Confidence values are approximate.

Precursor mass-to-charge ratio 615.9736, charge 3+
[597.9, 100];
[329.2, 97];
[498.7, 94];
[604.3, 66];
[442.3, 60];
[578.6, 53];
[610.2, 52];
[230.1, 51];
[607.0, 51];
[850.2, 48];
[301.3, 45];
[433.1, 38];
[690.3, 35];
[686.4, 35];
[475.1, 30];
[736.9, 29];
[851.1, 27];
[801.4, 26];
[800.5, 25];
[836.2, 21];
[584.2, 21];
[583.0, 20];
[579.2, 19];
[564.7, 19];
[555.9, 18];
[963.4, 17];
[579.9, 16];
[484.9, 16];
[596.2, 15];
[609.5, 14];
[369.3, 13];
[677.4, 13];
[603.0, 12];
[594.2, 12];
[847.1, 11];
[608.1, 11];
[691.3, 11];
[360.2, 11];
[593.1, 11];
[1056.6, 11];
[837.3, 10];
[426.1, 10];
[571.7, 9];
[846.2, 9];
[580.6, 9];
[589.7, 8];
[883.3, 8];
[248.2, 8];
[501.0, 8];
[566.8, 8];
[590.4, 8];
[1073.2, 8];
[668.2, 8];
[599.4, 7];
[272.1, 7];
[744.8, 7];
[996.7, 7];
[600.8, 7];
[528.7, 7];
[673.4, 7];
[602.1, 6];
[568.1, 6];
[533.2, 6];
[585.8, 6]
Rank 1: (tmt)-HEATSQLC(cam)SQTQAR (prob. 0.99)
Modifications: a TMT 6/10/11-plex tag on the N-terminus and carbamidomethylation on C8
Calculated monoisotopic mass: 1844.9002 Da
Precursor mass error: -0.7 ppm
Bonds covered: 9 of 13
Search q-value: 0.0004
Organism: Mus musculus
Neutral mass: 1844.899 Da
Order taken from the database: H1-T4, S5-Q6
Annotated peaks:
426.1	y7++
442.3	b6++
475.1	y4
498.7	b7++
578.6	b8++
589.7	y10++
603.0	y5
610.2	parent-H2O+++
668.2	b4
677.4	b10-H2O++
686.4	b10++
690.3	y6
691.3	y6 iso1
736.9	b11++
801.4	b12++
836.2	b13++
850.2	y7
851.1	y7 iso1
883.3	b6
963.4	y8

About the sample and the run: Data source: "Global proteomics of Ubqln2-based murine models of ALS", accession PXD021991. Species listed for the study: Homo sapiens and Mus musculus. The sample: material: hippocampus; tmt channels: Ubqln2 knockout and wild type littermates mixed; method: TMT10-plex SPS-MS3, Orbitrap Fusion; fraction: 10. The proteins had been digested by trypsin. Ions fragmented via CID. MS2 resolution: low (0.5 m/z tolerance).